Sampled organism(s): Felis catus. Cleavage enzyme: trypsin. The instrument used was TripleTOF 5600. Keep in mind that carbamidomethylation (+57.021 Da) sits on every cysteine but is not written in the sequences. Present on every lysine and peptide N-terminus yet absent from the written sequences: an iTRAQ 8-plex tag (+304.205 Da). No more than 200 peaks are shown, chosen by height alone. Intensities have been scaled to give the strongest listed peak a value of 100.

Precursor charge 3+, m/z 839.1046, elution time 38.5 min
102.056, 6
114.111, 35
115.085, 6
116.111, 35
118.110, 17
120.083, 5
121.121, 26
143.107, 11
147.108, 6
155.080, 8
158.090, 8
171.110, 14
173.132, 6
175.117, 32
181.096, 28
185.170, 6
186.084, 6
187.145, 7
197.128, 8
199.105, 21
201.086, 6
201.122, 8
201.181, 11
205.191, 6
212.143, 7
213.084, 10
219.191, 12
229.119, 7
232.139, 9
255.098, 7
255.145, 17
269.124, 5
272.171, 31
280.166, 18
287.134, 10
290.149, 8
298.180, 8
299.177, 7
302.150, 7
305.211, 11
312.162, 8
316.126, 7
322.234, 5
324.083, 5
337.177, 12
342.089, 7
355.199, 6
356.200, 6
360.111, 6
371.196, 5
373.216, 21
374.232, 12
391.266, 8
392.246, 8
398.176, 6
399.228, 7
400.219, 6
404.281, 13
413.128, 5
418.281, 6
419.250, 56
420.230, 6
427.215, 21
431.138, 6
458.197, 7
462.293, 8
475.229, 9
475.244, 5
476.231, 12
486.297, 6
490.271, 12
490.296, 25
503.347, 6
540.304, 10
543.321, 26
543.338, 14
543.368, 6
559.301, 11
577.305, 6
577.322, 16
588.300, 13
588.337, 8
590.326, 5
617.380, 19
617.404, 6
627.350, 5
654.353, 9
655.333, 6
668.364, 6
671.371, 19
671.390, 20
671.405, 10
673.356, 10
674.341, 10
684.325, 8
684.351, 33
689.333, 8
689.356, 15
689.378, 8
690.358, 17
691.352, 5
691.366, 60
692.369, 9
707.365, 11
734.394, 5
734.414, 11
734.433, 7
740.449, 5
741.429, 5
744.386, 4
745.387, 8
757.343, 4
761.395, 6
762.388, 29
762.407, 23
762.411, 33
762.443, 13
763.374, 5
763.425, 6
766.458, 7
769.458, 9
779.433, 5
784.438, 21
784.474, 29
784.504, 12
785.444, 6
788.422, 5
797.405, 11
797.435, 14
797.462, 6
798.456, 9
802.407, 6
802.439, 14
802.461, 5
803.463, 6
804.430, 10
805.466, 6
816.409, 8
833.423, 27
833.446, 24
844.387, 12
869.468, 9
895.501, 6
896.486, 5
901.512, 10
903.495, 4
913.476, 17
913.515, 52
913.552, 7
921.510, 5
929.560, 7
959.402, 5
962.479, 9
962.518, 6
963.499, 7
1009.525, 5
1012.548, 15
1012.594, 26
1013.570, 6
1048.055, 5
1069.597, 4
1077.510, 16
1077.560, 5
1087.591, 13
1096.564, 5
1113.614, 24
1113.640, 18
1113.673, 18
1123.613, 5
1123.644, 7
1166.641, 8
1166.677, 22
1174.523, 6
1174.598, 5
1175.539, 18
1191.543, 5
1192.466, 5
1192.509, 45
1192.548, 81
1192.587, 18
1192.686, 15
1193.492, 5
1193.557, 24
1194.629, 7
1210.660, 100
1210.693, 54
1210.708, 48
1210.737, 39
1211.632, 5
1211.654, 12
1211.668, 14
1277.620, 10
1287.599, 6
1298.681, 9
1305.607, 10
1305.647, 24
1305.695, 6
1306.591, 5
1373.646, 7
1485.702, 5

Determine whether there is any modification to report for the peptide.
The answer is no.

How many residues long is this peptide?
It contains 21 residues.

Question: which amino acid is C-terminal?
Arginine, R.

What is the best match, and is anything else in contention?
NASNAAEDDLPTVELQGLTPR
How sure: high

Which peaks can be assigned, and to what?
175.117 is y1; 272.171 is y2; 373.216 is y3; 486.297 is y4; 543.321 is y5; 671.390 is y6; 784.474 is y7; 913.515 is y8; 1012.594 is y9; 1113.614 is y10; 1210.693 is y11; 419.250 is b1; 490.296 is b2; 577.322 is b3; 691.366 is b4; 762.407 is b5; 833.446 is b6; 962.479 is b7; 1077.510 is b8; 1192.548 is b9; 1305.607 is b10; 158.090 is y1-17; 255.145 is y2-17; 654.353 is y6-17; 766.458 is y7-18; 895.501 is y8-18; 896.486 is y8-17; 1192.686 is y11-18; 673.356 is b4-18; 674.341 is b4-17; 744.386 is b5-18; 745.387 is b5-17; 816.409 is b6-17; 1174.523 is b9-18; 1287.599 is b10-18; 1485.702 is b12-18; 391.266 is a1; 462.293 is a2; 1277.620 is a10; 833.423 is precursor-17(3+); 400.219 is int QGLT; 427.215 is int DLPT; 431.138 is int AEDD; 540.304 is int PTVEL; 668.364 is int PTVELQ; 102.056 is immonium E; 305.211 is tag ion; 114.111 is tag reporter; 116.111 is tag reporter; 118.110 is tag reporter; 121.121 is tag reporter; 692.369 is b4 M+1